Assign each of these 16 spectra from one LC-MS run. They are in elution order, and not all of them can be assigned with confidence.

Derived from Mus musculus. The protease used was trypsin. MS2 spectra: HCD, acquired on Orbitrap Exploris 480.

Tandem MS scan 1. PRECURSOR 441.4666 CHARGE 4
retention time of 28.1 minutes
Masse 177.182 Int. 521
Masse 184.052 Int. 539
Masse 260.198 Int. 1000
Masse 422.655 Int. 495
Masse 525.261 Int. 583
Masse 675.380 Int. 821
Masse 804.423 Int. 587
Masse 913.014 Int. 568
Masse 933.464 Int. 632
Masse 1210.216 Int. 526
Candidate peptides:
1. LKDEETNEESGRDLK [good]
Assignments:
260.198	y2
675.380	y6
933.464	y8
804.423	y7

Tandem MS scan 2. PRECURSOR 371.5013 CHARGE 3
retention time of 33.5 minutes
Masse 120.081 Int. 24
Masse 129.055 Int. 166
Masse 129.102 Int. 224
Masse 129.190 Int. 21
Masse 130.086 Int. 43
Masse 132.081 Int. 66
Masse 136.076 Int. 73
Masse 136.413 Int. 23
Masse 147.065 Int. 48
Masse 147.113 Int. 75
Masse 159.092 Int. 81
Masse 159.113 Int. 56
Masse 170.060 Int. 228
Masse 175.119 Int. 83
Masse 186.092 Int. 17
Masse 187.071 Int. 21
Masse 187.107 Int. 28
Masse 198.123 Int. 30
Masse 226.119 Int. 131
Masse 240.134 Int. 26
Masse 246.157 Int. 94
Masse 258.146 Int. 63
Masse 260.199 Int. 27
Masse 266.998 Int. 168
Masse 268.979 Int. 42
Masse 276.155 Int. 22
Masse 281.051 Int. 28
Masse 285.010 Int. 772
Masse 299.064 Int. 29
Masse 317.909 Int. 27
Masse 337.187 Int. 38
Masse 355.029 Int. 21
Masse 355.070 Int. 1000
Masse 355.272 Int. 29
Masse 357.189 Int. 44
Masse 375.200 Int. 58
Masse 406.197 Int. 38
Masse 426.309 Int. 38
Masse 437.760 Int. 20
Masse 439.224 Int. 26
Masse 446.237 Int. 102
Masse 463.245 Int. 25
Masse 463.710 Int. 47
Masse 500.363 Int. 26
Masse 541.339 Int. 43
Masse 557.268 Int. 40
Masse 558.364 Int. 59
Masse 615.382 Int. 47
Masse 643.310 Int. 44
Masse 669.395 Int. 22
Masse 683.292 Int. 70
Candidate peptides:
1. WDKDEYEK [good]
Assignments:
129.102	y1-18
159.092	imm(W)
147.113	y1
136.076	imm(Y)
683.292	y5
258.146	y2-18
463.710	y7^2
130.086	y1-17
406.197	y6^2
439.224	y3
276.155	y2

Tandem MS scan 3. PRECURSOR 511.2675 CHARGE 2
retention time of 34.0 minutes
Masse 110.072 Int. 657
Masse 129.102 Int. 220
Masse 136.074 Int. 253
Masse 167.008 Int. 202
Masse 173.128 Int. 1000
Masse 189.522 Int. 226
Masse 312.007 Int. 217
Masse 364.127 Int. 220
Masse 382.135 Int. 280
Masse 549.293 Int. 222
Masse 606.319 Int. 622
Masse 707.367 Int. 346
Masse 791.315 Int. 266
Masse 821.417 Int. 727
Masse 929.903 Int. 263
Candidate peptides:
1. SLNTGSSSIR [good]
Assignments:
173.128	a2
821.417	y8
606.319	y6
707.367	y7
549.293	y5

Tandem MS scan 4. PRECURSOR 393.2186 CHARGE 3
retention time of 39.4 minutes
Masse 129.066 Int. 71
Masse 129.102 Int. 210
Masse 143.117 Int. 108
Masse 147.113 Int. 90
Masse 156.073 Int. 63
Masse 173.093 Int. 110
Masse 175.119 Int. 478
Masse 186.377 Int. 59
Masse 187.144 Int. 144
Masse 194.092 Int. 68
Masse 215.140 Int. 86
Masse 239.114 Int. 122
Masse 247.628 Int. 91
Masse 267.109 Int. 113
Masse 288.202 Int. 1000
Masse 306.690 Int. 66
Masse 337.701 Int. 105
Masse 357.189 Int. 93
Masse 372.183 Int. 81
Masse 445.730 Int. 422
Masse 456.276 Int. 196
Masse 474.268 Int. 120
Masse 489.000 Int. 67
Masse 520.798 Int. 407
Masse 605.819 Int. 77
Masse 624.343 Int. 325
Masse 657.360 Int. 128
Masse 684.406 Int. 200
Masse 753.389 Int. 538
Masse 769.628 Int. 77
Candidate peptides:
1. HEARPLADLR [firm]
Assignments:
288.202	y2
175.119	y1
445.730	b8^2
520.798	y9^2
684.406	y6
456.276	y8^2
239.114	a2
474.268	y4
267.109	b2
357.189	EAR internal
247.628	b4^2

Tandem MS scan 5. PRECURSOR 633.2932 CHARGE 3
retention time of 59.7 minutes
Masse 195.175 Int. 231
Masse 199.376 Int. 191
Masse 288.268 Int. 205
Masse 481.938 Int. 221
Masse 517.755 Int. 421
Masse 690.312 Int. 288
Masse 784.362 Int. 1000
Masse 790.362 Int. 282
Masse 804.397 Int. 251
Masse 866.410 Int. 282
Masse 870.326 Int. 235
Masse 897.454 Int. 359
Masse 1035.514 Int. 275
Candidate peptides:
1. FGNSLDTEHISSSGQYR [good]
Assignments:
784.362	y7
517.755	y9^2
897.454	y8
690.312	y12^2
790.362	y14^2

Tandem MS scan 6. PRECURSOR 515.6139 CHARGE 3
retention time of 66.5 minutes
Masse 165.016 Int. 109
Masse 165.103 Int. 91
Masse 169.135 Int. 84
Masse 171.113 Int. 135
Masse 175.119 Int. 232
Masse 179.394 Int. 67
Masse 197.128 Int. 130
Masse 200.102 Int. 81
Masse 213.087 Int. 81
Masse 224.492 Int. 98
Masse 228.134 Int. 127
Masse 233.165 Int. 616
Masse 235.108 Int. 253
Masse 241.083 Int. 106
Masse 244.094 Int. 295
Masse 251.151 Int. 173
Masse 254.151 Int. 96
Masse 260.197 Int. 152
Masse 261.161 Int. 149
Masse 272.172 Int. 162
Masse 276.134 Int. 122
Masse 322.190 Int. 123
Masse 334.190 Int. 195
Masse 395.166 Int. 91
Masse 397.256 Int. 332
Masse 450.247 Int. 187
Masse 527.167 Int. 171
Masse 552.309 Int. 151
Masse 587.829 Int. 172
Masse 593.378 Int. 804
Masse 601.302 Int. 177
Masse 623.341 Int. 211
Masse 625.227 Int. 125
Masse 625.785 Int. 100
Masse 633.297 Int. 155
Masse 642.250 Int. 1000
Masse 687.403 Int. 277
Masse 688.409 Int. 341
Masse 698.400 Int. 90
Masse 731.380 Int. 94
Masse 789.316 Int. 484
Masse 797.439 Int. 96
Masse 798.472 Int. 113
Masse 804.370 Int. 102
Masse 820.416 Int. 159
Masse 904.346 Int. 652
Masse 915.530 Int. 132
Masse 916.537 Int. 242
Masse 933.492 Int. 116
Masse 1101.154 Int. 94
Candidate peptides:
1. EAVAAGLLDKETATR [good]
Assignments:
175.119	y1
623.341	y12^2
587.829	y11^2
820.416	y7
552.309	y10^2
933.492	y8
165.103	y3-18^2

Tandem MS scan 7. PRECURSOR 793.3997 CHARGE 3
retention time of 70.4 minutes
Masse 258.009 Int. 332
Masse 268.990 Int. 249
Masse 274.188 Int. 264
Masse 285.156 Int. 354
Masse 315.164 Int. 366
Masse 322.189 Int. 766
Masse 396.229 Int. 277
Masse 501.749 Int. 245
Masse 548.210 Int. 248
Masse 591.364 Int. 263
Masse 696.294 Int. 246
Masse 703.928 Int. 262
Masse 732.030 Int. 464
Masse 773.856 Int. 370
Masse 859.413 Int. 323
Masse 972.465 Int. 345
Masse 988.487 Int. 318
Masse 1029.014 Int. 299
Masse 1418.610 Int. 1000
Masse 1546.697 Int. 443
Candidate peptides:
1. LAHLGVQIKGEDEEDNNLEVR [good]
Assignments:
1418.610	y12
322.189	b3
732.030	y19^3
1546.697	y13
773.856	y13^2
315.164	KGE internal
285.156	GVQ internal
972.465	y17^2
1029.014	y18^2
274.188	y2
591.364	b6

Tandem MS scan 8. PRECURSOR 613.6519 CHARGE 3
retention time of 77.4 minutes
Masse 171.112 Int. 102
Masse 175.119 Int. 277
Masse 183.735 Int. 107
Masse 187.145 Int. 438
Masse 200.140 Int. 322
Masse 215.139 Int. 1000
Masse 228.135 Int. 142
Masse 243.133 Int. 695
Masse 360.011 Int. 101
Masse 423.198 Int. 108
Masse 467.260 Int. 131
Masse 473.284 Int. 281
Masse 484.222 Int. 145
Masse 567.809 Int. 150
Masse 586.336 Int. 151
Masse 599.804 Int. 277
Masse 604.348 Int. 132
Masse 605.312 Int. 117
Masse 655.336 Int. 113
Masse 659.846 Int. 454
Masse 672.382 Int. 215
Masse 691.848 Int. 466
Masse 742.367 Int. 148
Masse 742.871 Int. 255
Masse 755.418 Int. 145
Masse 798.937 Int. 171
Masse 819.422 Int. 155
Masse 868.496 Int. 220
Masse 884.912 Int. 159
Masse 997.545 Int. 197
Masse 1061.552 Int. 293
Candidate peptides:
1. IEITPSHELM[Oxidation]QAGGALR [firm]
Assignments:
215.139	a2
243.133	b2
691.848	y13^2
659.846	y13-64^2
1061.552	y10
473.284	y5
599.804	y11^2
175.119	y1
742.871	y14^2 iso1
672.382	y7
997.545	y10-64
819.422	y8
567.809	y11-64^2
742.367	y14^2
755.418	y8-64
423.198	TPSH internal

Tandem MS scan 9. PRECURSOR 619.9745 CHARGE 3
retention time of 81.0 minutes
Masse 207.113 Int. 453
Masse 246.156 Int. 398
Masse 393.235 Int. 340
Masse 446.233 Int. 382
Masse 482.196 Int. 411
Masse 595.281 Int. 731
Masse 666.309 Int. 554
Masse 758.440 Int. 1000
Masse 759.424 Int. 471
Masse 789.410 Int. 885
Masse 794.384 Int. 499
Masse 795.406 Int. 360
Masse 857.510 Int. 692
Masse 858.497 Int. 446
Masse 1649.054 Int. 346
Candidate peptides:
1. HSQEIAQFQTELAEAR [good]
Assignments:
789.410	y7
595.281	b5
666.309	b6
794.384	b7
482.196	b4
246.156	y2
446.233	y4

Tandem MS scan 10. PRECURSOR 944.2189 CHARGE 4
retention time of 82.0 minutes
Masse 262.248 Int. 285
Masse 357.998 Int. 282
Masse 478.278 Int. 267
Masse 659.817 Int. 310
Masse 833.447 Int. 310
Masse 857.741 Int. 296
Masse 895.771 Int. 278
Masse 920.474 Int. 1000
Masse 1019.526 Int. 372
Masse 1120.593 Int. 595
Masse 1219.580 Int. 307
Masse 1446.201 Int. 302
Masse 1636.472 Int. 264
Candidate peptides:
1. IQVHYYEDGNVQLVSHKDVQDSVTVSNEIQTTK [tentative]
Assignments:
920.474	y8
1120.593	y10
1019.526	y9
833.447	y7
659.817	b11^2
478.278	b4

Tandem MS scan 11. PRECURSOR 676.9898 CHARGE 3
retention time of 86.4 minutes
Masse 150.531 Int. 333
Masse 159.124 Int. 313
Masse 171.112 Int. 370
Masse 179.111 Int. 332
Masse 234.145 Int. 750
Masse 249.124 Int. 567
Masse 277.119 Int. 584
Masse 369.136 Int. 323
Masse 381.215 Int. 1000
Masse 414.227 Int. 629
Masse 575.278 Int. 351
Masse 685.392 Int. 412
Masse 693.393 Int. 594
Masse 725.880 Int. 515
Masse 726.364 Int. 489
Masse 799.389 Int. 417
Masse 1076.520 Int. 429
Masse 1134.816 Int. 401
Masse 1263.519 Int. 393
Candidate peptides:
1. VANM[Oxidation]M[Oxidation]AEGGKEWAQIFSK [good]
Assignments:
381.215	y3
234.145	y2
693.393	y6
725.880	y13^2
799.389	y14^2
171.112	b2

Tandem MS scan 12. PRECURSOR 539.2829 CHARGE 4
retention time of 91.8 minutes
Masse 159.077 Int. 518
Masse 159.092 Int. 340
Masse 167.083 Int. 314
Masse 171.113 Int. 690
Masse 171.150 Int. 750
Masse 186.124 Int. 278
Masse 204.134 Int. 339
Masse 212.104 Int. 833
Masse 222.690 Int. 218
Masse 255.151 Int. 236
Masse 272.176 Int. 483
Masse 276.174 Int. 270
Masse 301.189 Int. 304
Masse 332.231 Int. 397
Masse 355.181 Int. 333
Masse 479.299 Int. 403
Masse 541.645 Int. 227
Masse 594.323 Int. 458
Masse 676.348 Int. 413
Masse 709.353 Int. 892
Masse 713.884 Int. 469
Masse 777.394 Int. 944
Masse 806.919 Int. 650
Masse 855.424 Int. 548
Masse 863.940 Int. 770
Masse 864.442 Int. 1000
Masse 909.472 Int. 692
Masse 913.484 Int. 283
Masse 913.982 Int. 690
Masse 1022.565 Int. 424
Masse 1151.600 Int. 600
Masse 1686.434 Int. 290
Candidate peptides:
1. GTAVVNGEFKELSLDDFKGK [firm]
Assignments:
864.442	y15^2 iso1
709.353	y6
212.104	b3-18
863.940	y15^2
909.472	y8
171.113	AV internal
806.919	y14^2
1151.600	y10
855.424	y15-17^2
159.077	b2
713.884	y12^2
594.323	y5
1022.565	y9
479.299	y4
332.231	y3
204.134	y2
355.181	y6^2
913.484	y16^2
186.124	y2-18
276.174	FK internal

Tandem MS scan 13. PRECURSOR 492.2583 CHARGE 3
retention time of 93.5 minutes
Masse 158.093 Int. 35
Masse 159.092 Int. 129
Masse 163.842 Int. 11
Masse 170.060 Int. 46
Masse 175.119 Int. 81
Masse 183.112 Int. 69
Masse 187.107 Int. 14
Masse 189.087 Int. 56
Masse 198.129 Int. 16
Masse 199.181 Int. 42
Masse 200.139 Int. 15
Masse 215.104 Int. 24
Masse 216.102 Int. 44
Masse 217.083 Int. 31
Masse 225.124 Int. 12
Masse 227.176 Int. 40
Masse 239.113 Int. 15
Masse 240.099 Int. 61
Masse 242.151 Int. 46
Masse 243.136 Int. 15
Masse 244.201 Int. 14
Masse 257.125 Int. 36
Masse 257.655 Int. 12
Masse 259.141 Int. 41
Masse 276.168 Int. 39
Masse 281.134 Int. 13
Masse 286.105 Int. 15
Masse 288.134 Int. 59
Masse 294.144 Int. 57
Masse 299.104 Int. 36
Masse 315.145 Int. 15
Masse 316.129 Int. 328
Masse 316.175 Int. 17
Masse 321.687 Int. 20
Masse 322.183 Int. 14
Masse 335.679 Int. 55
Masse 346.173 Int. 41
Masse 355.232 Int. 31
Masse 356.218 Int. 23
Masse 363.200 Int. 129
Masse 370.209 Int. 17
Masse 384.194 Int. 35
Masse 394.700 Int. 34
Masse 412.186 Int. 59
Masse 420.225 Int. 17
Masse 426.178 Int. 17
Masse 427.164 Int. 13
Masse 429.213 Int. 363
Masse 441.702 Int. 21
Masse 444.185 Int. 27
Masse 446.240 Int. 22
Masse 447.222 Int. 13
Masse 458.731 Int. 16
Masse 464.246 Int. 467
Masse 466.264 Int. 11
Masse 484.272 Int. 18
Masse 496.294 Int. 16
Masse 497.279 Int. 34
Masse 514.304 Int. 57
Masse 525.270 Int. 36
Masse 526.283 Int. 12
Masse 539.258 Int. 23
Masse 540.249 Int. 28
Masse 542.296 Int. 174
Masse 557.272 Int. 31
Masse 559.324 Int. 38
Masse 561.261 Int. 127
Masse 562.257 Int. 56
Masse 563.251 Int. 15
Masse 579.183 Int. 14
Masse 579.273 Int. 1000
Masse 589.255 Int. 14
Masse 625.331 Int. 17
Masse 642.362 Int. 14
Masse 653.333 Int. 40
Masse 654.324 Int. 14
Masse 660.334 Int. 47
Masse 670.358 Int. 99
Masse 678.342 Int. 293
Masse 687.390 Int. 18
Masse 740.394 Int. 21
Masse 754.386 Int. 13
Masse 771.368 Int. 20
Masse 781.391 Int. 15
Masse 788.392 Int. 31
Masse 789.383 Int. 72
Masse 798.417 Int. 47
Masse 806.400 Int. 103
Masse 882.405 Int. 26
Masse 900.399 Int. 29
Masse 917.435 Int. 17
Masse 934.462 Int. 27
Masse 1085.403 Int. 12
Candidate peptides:
1. WELLQQVNTSTR [firm]
Assignments:
464.246	y4
429.213	b3
316.129	b2
542.296	b4
159.092	imm(W)
363.200	y3
561.261	y5-17
670.358	b5
175.119	y1
288.134	a2
514.304	a4
189.087	TS internal
798.417	b6
660.334	y6-17
242.151	LQ internal
199.181	LL-28 internal
346.173	y3-17
259.141	y2-17
227.176	LL internal
653.333	b5-17
276.168	y2
257.125	QQ internal
158.093	y1-17
394.700	y7-17^2
355.232	LLQ internal
788.392	y7-17
356.218	ELL internal
446.240	y4-18
370.209	LQQ internal
458.731	y8-17^2
781.391	b6-17
243.136	EL internal
642.362	a5
281.134	y5-17^2
447.222	y4-17
225.124	EL-18 internal

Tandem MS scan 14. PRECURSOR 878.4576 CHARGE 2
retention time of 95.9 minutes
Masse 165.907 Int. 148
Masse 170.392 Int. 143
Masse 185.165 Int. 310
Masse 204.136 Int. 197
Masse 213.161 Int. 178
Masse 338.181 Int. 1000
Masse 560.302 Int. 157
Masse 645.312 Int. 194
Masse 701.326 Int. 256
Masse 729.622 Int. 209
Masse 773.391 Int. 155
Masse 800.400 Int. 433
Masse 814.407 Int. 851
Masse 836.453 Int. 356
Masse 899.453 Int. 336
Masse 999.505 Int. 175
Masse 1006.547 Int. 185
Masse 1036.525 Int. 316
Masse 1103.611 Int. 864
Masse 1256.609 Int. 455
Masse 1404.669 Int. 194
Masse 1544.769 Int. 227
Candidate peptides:
1. VLSSLGYHVVTFDYR [firm]
Assignments:
338.181	y2
1256.609	y10
800.400	y6
899.453	y7
1036.525	y8
185.165	a2
701.326	y5
213.161	b2

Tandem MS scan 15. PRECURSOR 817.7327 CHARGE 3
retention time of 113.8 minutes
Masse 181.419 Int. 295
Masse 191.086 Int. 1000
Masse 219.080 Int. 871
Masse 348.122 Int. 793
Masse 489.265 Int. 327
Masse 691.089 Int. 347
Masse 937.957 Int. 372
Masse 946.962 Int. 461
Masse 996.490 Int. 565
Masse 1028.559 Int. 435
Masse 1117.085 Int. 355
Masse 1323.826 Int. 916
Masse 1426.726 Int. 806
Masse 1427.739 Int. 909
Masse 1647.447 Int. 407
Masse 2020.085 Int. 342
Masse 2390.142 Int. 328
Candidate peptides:
1. SMELVQAEHPDWPETLVEAAAK [tentative]
Assignments:
191.086	a2
1427.739	y13 iso1
219.080	b2
1426.726	y13
348.122	b3
1028.559	y10
937.957	y17-17^2
489.265	y5

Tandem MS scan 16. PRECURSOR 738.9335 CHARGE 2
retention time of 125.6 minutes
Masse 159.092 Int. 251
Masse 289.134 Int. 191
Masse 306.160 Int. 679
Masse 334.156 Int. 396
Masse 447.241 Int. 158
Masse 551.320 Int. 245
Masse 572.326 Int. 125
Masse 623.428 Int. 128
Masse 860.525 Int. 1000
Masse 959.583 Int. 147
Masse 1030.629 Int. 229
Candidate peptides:
1. WFLAVPLVSLGFK [good]
Assignments:
860.525	y8
306.160	a2
334.156	b2
159.092	imm(W)
551.320	y5
1030.629	y10
447.241	b3